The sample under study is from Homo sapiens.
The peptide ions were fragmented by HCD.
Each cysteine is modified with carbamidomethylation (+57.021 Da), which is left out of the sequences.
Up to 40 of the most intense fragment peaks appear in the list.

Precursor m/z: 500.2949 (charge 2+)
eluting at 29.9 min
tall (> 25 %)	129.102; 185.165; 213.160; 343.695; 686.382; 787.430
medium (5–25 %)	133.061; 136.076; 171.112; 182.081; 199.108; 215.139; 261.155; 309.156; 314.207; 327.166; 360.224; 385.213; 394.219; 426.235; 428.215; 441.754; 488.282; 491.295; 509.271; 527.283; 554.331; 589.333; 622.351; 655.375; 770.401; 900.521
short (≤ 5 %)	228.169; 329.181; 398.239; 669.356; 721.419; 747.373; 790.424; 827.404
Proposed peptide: VLTPTQVKN
Probability: 0.99
Precursor mass error: -0.8 ppm | Bond coverage: 8 of 8 | Protein: Phosphatidylethanolamine-binding protein 1 (PEBP1, P30086) | Organism: Homo sapiens | Neutral mass: 998.575 Da
Fragment assignments: 133.06 is y1 +N; 261.16 is y2 +K; 360.22 is y3 +V; 488.28 is y4 +Q; 589.33 is y5 +T; 686.38 is y6 +P; 343.70 is y6(2+); 787.43 is y7 +T; 394.22 is y7(2+); 900.52 is y8 +L; 213.16 is b2 +VL; 314.21 is b3 +T; 669.36 is y6-NH3; 770.40 is y7-NH3; 385.21 is y7-H2O(2+); 441.75 is y8-H2O(2+); 622.35 is b6-H2O; 721.42 is b7-H2O; 185.17 is a2; 491.30 is p-H2O(2+); 171.11 is internal TP-CO; 199.11 is internal TP; 215.14 is internal LT; 228.17 is internal VK; 309.16 is internal PTQ-H2O; 327.17 is internal PTQ; 329.18 is internal TQV; 426.24 is internal PTQV; 428.22 is internal TPTQ; 554.33 is internal PTQVK